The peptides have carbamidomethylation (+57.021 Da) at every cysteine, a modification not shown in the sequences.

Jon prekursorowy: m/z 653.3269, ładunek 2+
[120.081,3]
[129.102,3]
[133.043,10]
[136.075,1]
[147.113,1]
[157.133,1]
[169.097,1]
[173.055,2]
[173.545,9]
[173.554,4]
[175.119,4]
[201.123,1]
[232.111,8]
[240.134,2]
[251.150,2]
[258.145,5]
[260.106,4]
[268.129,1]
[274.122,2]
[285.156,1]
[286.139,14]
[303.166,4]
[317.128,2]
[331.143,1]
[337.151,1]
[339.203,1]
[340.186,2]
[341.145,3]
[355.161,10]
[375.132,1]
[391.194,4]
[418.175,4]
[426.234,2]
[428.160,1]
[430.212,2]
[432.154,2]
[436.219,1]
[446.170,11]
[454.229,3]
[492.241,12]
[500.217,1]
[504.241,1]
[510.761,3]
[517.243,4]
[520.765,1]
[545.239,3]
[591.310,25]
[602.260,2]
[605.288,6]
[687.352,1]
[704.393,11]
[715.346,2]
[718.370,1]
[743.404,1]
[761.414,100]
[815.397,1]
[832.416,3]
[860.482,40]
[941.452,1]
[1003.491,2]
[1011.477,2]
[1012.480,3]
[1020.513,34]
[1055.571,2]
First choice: DGLCVGIVTSER, 0.99
Mods: only the fixed ones | Chemical formula: C53H92N16O20S | Theoretical neutral mass: 1304.6395 Da | Error: -0.2 ppm | Intensity explained: 79% | Protein: E3 ubiquitin-protein ligase RNF213 (Rnf213, E9Q555) | Location: 1944-1955 | Organism: Mus musculus | Observed mass: 1304.639 Da | Residues the ladder does not order: D1-G2, S10-E11
Peak assignments: 133.043 (immonium C(cam)); 173.055 (b2); 175.119 (y1); 201.123 (internal VT); 232.111 (internal CV-CO); 258.145 (a3); 260.106 (internal CV); 268.129 (b3-H2O); 274.122 (internal LC); 286.139 (b3); 317.128 (internal CVG); 331.143 (internal GLC); 391.194 (y3); 418.175 (a4); 428.160 (b4-H2O); 430.212 (internal GLCV); 446.170 (b4); 492.241 (y4); 510.761 (y9++); 517.243 (a5); 545.239 (b5); 591.310 (y5); 602.260 (b6); 687.352 (a7); 704.393 (y6); 715.346 (b7); 743.404 (y7-H2O); 761.414 (y7); 860.482 (y8); 1003.491 (y9-NH3); 1020.513 (y9)

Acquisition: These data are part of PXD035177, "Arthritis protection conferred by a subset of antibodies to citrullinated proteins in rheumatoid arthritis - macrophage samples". Derived from Mus musculus. The study tests whether monoclonal anti-citrullinated protein antibodies from rheumatoid arthritis patients are pathogenic or protective in mouse arthritis models. For this dataset, proteins from LPS-stimulated mouse macrophages were immunoprecipitated with biotinylated monoclonal antibodies (E4, the L2 antibody and the E4 mutant) to compare which proteins each antibody binds. Sample details: material: macrophage protein extract; treatment: LPS stimulation overnight; dose: 500 ng/ml LPS; extract: immunoprecipitation with biotinylated monoclonal antibody. Peptides were generated by digestion with trypsin. MS2 spectra: HCD, acquired on Orbitrap Fusion Lumos.